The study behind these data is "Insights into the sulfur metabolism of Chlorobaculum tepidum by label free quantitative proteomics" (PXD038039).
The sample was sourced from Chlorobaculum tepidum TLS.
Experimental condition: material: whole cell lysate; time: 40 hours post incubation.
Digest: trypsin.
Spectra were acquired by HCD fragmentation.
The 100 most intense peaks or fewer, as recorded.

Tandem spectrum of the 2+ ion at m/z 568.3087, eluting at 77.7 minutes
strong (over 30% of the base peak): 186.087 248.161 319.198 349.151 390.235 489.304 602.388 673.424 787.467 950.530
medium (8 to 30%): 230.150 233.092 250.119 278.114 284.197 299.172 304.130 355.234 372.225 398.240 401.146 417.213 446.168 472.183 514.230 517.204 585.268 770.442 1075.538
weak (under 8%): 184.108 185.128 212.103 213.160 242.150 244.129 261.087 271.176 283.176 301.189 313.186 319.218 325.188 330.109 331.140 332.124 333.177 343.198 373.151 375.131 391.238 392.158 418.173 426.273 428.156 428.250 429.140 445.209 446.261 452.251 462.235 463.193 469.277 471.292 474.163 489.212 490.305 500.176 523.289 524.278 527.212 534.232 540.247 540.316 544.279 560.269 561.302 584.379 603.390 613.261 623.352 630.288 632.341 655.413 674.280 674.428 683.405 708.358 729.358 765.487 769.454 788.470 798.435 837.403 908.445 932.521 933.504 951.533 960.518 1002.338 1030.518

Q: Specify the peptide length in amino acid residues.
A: The peptide has 11 residues.

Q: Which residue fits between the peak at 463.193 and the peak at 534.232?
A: The match is alanine (A): gap 71.039, residue mass 71.037.

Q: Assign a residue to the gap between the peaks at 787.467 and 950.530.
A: For a gap of 163.063, the match is tyrosine (Y), with residue mass 163.063.

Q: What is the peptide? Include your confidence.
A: ANYNALVAATK - 99%

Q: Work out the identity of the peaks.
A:
248.161: y2
319.198: y3
390.235: y4
489.304: y5
602.388: y6
673.424: y7
787.467: y8
950.530: y9
186.087: b2
349.151: b3
463.193: b4
534.232: b5
230.150: y2-H2O
301.189: y3-H2O
372.225: y4-H2O
471.292: y5-H2O
584.379: y6-H2O
655.413: y7-H2O
769.454: y8-H2O
770.442: y8-NH3
932.521: y9-H2O
933.504: y9-NH3
524.278: y10-NH3++
331.140: b3-H2O
332.124: b3-NH3
446.168: b4-NH3
517.204: b5-NH3
630.288: b6-NH3
729.358: b7-NH3
185.128: AL internal
213.160: LV internal
242.150: VAA internal
244.129: AAT internal
250.119: NY-CO internal
278.114: NY internal
284.197: ALV internal
299.172: NAL internal
343.198: VAAT internal
355.234: ALVA internal
392.158: NYN internal
398.240: NALV internal
462.235: YNAL internal
391.238: y4 13C
490.305: y5 13C
603.390: y6 13C
674.428: y7 13C
788.470: y8 13C
951.533: y9 13C
Probable second peptide in the scan: QTAEDFLGEK [z=2] - y3 333.177, y4 446.261, y6 708.358, y7 837.403